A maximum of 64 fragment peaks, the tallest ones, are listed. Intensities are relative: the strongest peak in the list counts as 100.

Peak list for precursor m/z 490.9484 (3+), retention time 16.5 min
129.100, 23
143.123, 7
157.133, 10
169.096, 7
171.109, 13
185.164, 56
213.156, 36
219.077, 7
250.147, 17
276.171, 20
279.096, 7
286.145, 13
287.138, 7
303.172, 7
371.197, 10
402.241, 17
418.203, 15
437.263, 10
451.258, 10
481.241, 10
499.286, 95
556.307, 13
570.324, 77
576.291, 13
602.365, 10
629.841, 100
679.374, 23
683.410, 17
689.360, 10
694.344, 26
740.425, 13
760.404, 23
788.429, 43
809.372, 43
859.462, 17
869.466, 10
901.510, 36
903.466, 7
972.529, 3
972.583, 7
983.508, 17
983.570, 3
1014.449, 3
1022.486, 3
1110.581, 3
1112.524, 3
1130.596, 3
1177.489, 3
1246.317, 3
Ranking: {"LVFKNEGLAPPSAK": 0.99}
Molecular formula: C68H111N17O19
Monoisotopic mass: 1469.8242 Da
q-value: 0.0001
Observed mass: 1469.823 Da
Identified fragments:
- 629.841: y12^2
- 499.286: y5
- 570.324: y6
- 185.164: a2
- 788.429: b7
- 901.510: b8
- 213.156: b2
- 129.100: y1-H2O
- 679.374: y13^2
- 276.171: internal FK
- 250.147: y5^2
- 402.241: y4
- 683.410: y7
- 983.508: y10
- 556.307: y11^2
- 740.425: y8
- 451.258: b8^2
- 602.365: b5
- 869.466: y9
- 169.096: internal AP

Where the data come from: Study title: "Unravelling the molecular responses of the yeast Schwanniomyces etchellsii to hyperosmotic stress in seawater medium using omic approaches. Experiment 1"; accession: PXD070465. Proteins were proteolysed with trypsin. Instrument = TripleTOF 6600+.